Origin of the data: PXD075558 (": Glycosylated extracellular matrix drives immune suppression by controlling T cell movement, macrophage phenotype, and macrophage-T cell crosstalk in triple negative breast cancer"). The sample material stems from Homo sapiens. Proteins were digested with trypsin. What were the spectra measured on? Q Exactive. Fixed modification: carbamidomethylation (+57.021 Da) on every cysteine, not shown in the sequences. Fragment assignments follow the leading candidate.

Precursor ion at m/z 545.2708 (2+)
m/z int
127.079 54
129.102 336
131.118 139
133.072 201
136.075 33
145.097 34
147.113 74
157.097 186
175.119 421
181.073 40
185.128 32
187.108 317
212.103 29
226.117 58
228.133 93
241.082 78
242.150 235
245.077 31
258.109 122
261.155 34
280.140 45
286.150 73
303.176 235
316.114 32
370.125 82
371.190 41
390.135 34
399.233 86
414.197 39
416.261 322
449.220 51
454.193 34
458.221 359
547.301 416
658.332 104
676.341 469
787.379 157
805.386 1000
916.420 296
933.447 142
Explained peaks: 175.119 y(1), 303.176 y(2), 416.261 y(3), 547.301 y(4), 676.341 y(5), 805.386 y(6), 933.447 y(7), 157.097 b(1), 414.197 b(3), 286.150 y(2)-NH3, 399.233 y(3)-NH3, 658.332 y(5)-H2O, 916.420 y(7)-NH3, 458.221 y(7)-H2O 2+, 129.102 a(1), 242.150 LQ internal, 258.109 QE internal, 390.135 EEM internal
Proposed peptides:
* [+43.0058]-LQEEMLQR (prob. 0.90)
PTMs: carbamylation on the N-terminus; Calculated mass: 1088.5284 Da; Precursor mass error: -1.3 ppm; Explained intensity: 74%; Backbone bonds with an ion: 7 of 7; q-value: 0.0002; From protein: Vimentin (VIM, P08670); Position in protein: 189-196; Organism: Homo sapiens; Precursor neutral mass: 1088.527 Da